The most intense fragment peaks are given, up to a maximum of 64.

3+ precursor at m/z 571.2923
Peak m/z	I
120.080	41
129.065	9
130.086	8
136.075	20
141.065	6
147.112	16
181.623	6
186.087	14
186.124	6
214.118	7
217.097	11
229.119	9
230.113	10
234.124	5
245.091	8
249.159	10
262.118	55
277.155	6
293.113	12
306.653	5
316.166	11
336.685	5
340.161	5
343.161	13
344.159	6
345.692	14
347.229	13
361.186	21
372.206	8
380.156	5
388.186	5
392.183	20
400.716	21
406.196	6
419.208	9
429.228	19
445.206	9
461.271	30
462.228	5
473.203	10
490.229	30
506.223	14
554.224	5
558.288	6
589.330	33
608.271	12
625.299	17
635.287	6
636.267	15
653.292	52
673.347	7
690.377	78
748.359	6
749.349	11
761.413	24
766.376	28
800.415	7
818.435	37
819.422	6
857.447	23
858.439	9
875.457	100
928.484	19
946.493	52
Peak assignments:
147.112  y_1
347.229  y_3
461.271  y_4
589.330  y_5
690.377  y_6
345.692  y_6 2+
761.413  y_7
818.435  y_8
875.457  y_9
946.493  y_10
262.118  b_2
361.186  b_3
490.229  b_4
653.292  b_5
766.376  b_6
130.086  y_1-NH3
673.347  y_6-NH3
336.685  y_6-H2O 2+
372.206  y_7-H2O 2+
400.716  y_8-H2O 2+
857.447  y_9-H2O
429.228  y_9-H2O 2+
928.484  y_10-H2O
245.091  b_2-NH3
344.159  b_3-NH3
473.203  b_4-NH3
635.287  b_5-H2O
636.267  b_5-NH3
748.359  b_6-H2O
749.349  b_6-NH3
234.124  a_2
625.299  a_5
129.065  internal AG
186.087  internal AGG
186.124  internal NV-CO
214.118  internal NV
229.119  internal VE
230.113  internal TQ
249.159  internal YI-CO
277.155  internal YI
293.113  internal EY
343.161  internal NVE
388.186  internal EYI-H2O
392.183  internal VEY
406.196  internal EYI
506.223  internal NVEY
120.080  imm(F)
136.075  imm(Y)
Likeliest peptide: FNVEYIAGGATQNSIK - 99%
Modifications: none
Chemical formula: C76H118N20O25
Theoretical neutral mass: 1710.8577 Da
Precursor mass error: -1.5 ppm
Cleavages seen: 13 of 15
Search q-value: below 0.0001
Precursor neutral mass: 1710.855 Da
Stretches of unproven order: F1-N2, S14-I15

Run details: Species of origin: Arabidopsis thaliana. Conditions of this sample: genotype: DCS1 overexpression (YFP tag); treatment: immunoprecipitation bait DCS1 (YFP tag). The sample was digested using trypsin. The measurements used Orbitrap Fusion as the mass spectrometer and HCD for fragmentation.